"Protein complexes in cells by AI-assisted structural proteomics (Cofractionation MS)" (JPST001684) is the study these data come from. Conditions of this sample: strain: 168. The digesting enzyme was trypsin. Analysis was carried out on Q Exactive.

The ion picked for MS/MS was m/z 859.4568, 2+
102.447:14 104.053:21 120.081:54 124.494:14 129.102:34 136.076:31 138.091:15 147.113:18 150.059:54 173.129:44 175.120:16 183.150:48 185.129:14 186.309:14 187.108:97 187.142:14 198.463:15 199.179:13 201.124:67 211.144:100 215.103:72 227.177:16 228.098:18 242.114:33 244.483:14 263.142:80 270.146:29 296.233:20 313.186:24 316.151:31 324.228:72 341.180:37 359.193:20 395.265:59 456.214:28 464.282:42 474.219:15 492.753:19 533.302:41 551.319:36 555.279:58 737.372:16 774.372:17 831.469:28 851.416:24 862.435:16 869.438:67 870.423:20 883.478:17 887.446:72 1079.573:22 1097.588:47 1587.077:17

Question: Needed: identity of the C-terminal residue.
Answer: Methionine, written M.

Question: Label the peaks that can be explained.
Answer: 150.059 -> y1 +M; 263.142 -> y2 +I; 831.469 -> y8; 215.103 -> b2 +DV; 316.151 -> b3 +T; 474.219 -> b5 +GT; 774.372 -> b8 +VNS; 887.446 -> b9 +I; 1097.588 -> b11 +PL; 456.214 -> b5-H2O; 555.279 -> b6-H2O; 869.438 -> b9-H2O; 870.423 -> b9-NH3; 1079.573 -> b11-H2O; 187.108 -> a2; 173.129 -> VT-CO internal; 183.150 -> IP-CO internal; 185.129 -> IA internal; 201.124 -> VT internal; 211.144 -> IP internal; 227.177 -> LI internal; 324.228 -> IPL internal; 359.193 -> VTGT internal; 395.265 -> PLIA internal; 104.053 -> immonium M

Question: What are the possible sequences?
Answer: DVTGTVNSIPLIASSIM - 0.99